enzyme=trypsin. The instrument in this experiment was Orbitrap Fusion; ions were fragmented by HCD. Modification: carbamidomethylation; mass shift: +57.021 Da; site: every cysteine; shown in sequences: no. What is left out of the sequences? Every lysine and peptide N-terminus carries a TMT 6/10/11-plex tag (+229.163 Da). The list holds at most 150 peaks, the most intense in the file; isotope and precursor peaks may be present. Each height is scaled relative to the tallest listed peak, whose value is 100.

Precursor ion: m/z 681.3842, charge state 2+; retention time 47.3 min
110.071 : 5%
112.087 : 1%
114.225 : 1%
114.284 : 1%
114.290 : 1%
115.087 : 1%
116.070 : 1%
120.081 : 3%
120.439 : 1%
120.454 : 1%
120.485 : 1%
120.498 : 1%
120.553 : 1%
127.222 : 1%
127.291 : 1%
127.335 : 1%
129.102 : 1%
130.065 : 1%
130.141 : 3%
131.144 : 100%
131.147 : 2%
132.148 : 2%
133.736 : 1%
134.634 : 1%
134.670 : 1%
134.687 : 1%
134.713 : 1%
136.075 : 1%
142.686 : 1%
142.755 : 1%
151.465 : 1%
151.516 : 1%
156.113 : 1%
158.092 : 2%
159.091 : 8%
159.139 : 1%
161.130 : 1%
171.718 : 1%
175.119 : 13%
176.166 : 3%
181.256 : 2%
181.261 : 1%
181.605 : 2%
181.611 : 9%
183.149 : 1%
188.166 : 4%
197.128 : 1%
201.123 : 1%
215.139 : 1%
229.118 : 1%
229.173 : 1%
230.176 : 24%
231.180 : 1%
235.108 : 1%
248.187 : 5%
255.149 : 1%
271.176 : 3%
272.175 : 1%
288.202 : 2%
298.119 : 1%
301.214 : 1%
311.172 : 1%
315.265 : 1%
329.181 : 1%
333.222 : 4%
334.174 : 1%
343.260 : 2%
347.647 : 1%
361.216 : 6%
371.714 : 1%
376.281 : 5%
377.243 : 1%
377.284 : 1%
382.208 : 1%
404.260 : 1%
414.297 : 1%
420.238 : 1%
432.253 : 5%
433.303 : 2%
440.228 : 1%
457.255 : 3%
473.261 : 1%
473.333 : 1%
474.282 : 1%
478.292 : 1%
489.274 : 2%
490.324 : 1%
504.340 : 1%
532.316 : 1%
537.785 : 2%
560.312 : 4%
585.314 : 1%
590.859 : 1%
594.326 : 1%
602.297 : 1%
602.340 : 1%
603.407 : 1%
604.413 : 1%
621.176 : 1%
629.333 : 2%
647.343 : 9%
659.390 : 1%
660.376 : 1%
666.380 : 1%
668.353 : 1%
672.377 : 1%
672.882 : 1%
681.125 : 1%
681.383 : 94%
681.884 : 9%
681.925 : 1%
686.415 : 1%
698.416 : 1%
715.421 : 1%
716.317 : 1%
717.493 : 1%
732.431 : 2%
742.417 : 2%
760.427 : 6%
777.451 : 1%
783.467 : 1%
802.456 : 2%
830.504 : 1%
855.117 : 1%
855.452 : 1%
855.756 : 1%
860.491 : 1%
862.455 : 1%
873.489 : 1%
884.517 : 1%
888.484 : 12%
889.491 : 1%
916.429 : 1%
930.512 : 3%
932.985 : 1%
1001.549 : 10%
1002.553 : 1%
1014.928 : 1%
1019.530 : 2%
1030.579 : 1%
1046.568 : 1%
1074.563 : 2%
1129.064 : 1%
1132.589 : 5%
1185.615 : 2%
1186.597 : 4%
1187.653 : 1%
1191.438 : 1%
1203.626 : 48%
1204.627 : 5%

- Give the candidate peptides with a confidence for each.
  MAGASIQWLR
Probability correct: 0.99

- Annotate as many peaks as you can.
  y1 +R (175.119); y2 +L (288.202); y3 +W (474.282); y4 +Q (602.340); y5 +I (715.421); y6 +S (802.456); y7 +A (873.489); y8 +G (930.512); y9 +A (1001.549); b1 +M (361.216); b2 +A (432.253); b3 +G (489.274); b4 +A (560.312); b5 +S (647.343); b6 +I (760.427); b7 +Q (888.484); b8 +W (1074.563); b9 +L (1187.653); y1-NH3 (158.092); y2-NH3 (271.176); y3-NH3 (457.255); y4-NH3 (585.314); b5-H2O (629.333); b6-H2O (742.417); a1 (333.222); a2 (404.260); a4 (532.316); a6 (732.431); a7 (860.491); a8 (1046.568); p-H2O(2+) (672.377); p(2+) (681.383); internal SIQ-H2O (311.172); internal SIQ (329.181); immonium R-NH3 (112.087); immonium W (159.091); reporter ion (130.141); reporter ion (131.144); reporter ion (131.147); reporter ion+i (132.148); p-H2O(2+)+i (672.882); p(2+)+i (681.884); b7+i (889.491); y9+i (1002.553)

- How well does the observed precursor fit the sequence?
  Calculated m/z: 681.3817; error: +3.7 ppm.